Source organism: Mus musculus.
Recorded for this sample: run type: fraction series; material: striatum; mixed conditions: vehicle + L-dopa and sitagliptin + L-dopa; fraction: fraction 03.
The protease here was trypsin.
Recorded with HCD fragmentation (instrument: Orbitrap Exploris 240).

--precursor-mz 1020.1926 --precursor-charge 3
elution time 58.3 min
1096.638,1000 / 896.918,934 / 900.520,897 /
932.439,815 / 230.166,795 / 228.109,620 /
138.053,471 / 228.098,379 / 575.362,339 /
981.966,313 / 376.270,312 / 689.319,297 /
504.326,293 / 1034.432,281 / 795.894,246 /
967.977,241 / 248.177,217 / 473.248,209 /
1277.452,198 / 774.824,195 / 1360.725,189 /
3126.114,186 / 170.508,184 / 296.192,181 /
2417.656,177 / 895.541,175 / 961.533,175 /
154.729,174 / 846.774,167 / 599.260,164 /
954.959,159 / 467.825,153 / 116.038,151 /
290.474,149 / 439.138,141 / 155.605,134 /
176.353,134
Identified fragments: 376.27 y1 | 504.33 y2 | 575.36 y3 | 900.52 y6 | 1096.64 y8 | 473.25 b2 | 689.32 b4 | 1034.43 b7 | 795.89 b10²⁺ | 896.92 b12²⁺ | 932.44 b13²⁺ | 981.97 b14²⁺ | 296.19 int(VPV) | 230.17 intact tag
Candidate: (+229.16)-QDTDTEDAQK(+229.16)SDAVPVPEVAQK(+229.16)
Assignment confidence: secure
PTMs: a TMT 6/10/11-plex tag on the N-terminus, a TMT 6/10/11-plex tag on K10 and a TMT 6/10/11-plex tag on K22
Chemical formula: C122[13C]12H219N30[15N]3O47
Calculated monoisotopic mass: 3057.6075 Da
Error: -16.8 ppm
Explained intensity: 58%
Protein's organism: Mus musculus
Neutral mass: 3057.556 Da
Residues whose order the peaks leave open: Q1-D2, T3-D4, T5-D7, A8-K10, S11-D12, P15-V16, P17-V19